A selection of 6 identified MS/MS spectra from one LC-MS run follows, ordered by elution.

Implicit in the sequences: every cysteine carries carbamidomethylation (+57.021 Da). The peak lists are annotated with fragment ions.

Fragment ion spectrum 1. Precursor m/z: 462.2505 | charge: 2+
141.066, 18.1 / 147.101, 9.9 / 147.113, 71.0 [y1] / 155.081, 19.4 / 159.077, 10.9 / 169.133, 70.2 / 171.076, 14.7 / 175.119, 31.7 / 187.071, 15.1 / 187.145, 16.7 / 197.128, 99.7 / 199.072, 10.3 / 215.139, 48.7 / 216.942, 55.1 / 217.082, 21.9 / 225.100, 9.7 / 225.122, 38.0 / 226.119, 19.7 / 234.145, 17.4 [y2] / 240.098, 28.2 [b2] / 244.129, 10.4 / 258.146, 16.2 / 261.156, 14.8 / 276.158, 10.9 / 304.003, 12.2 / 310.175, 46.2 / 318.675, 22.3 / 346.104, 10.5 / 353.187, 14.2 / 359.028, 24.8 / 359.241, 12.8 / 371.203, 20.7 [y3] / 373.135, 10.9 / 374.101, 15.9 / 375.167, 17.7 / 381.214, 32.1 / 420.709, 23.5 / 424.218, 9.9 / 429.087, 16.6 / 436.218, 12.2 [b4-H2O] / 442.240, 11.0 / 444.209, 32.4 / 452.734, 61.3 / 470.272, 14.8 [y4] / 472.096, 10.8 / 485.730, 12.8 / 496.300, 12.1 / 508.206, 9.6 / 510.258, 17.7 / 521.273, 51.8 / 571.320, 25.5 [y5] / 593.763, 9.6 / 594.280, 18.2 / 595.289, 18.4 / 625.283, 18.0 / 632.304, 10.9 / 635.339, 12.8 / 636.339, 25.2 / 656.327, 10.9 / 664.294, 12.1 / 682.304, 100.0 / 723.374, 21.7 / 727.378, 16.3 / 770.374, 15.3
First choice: (pyro)-QQLTVHSK (confidence 90%)

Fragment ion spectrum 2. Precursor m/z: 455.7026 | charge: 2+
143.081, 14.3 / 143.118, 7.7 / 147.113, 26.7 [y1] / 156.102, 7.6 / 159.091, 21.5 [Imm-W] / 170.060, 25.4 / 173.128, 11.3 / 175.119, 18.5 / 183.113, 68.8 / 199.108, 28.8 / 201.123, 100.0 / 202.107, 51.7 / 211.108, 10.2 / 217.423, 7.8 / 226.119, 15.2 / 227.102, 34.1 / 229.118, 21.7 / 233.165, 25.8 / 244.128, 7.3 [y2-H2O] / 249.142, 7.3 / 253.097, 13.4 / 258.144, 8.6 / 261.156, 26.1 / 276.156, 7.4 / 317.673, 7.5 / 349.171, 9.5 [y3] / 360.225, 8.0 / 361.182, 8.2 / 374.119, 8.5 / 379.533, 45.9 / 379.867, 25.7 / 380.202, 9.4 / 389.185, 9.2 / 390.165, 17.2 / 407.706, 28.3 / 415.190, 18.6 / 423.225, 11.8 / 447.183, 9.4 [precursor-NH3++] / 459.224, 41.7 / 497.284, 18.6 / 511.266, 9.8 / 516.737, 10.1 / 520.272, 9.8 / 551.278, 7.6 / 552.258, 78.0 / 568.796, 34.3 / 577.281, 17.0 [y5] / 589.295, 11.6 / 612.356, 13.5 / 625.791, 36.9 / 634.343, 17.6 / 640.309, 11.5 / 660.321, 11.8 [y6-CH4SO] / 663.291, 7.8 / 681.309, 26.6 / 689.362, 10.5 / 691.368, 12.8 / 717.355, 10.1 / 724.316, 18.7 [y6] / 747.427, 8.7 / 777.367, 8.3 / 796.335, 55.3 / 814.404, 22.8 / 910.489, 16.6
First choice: WM(ox)DISDK (confidence 90%)
Apparently also in the isolation window: EVPEYLHHVNK/3 at m/z 455.57, with b2 229.12, y2 261.16, y3 360.23, y4 497.28, y5 634.34, y6 747.43, y7 910.49

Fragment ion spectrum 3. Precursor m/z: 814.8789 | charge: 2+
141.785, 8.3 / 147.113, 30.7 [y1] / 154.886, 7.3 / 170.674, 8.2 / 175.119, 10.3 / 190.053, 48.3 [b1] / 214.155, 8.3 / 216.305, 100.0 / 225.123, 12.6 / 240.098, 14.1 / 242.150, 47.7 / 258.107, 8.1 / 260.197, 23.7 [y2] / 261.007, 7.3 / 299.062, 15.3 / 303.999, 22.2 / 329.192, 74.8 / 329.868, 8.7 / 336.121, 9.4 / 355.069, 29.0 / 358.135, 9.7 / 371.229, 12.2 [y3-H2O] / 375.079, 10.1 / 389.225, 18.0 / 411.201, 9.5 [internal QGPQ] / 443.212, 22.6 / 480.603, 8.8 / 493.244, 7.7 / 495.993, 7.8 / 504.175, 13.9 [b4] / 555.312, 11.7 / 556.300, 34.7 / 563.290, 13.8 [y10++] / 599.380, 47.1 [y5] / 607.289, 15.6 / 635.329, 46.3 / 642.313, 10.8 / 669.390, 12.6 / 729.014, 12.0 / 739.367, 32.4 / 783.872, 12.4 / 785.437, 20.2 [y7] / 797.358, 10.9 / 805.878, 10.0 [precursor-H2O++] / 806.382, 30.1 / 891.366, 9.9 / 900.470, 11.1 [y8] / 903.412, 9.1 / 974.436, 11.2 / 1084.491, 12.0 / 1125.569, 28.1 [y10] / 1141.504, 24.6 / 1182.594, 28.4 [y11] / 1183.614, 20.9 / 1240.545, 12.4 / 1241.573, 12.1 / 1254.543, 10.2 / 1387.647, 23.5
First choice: (ac)-M(ox)EQGPQDGEPIEIK (confidence 99%)
Apparently also in the isolation window: IQFVGACNPPTDPGR/2 at m/z 814.90, with y1 175.12, b2 242.15, y3 329.19, y7 739.37, y11 1141.50, y13 1387.65

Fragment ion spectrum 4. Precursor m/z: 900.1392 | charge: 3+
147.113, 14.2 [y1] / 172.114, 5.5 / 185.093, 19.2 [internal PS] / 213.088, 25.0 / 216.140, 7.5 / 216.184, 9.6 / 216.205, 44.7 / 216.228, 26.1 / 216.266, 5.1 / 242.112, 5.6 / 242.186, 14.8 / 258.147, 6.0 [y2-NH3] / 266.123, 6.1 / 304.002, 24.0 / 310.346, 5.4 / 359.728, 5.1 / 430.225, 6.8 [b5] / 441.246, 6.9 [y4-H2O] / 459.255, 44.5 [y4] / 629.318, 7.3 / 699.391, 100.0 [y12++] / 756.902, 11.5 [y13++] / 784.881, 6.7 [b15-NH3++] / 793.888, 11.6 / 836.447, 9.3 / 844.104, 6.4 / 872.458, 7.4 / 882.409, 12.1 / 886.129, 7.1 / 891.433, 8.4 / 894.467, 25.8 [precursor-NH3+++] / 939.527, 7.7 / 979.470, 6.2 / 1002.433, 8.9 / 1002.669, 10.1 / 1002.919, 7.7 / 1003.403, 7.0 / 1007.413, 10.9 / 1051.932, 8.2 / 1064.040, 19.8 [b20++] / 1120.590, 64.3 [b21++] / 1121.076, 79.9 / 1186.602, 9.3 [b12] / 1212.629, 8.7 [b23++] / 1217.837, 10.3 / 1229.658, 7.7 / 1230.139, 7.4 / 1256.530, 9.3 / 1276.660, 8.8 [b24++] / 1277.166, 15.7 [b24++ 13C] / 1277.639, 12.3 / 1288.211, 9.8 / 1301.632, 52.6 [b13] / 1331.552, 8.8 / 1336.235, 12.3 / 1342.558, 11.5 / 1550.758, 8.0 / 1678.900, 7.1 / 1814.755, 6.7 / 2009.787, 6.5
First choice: VAATSIEGSRVDDQRLEEVALPSQK (confidence 90%)

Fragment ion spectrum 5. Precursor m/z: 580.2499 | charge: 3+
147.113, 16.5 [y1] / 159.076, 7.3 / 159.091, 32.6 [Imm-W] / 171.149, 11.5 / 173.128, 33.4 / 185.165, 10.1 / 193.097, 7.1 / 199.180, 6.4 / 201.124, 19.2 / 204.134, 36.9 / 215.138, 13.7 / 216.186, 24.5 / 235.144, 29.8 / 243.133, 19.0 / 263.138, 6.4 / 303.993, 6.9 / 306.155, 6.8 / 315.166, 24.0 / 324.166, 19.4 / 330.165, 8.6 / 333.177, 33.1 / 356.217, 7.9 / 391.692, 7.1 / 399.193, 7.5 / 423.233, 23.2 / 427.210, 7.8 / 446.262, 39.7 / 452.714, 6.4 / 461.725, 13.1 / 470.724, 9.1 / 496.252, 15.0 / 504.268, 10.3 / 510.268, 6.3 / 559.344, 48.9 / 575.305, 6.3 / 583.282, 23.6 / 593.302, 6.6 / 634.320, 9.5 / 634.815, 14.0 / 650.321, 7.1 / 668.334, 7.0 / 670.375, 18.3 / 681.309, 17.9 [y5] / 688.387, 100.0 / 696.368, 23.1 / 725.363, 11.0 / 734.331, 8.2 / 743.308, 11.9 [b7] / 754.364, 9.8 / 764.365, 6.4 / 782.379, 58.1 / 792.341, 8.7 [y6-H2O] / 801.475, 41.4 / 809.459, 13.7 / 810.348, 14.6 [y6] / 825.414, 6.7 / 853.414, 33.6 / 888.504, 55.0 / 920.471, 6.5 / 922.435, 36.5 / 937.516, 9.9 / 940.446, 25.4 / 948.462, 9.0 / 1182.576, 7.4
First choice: GGFHESQWEEEFEK (confidence 90%)
Apparently also in the isolation window: VSHVSTGGGASLELLEGK/3 at m/z 580.98, with y2 204.13, b3 324.17, y3 333.18, b4 423.23, y4 446.26, b5 510.27, y5 559.34, b7 668.33, y6 688.39, b8 725.36, b9 782.38, y7 801.48, b10 853.41, y8 888.50, b11 940.45, b13 1182.58

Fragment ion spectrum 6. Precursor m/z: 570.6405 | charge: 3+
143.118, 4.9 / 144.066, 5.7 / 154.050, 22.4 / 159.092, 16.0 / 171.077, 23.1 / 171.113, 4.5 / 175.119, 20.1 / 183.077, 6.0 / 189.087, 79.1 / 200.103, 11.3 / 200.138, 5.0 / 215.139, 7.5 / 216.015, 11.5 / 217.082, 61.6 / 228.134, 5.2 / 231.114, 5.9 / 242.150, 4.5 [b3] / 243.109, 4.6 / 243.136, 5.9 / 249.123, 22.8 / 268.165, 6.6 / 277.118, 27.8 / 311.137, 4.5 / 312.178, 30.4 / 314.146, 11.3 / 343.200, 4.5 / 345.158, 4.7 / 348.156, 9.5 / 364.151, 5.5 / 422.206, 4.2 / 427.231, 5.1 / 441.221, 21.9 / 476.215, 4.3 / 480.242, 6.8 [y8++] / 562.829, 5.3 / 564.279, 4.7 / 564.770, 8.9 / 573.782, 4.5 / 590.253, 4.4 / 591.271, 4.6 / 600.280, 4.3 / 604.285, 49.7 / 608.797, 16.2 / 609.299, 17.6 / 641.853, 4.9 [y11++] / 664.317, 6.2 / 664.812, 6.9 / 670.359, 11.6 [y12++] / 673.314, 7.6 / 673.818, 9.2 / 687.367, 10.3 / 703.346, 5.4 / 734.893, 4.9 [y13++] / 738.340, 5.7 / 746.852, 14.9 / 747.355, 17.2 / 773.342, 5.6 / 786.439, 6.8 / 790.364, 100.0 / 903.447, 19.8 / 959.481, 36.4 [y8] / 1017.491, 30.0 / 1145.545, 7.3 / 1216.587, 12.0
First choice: AGIEGPLLPSEVERDK (confidence 90%)
Apparently also in the isolation window: SEFEAQNIWYEHR/3 at m/z 570.26, with y1 175.12, b2 217.08, y2 312.18, b3 364.15, y3 441.22, y4 604.29, y5 790.36, y6 903.45, y7 1017.49, y8 1145.55, y9 1216.59

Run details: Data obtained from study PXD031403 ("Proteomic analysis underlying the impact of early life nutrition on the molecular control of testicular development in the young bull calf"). The biological source of the sample is Bos taurus. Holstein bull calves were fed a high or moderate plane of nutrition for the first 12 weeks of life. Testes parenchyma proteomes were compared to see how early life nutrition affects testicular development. Sample details: material: testes parenchyma. Protein cleavage by trypsin. Instrument and fragmentation method: Q Exactive, HCD.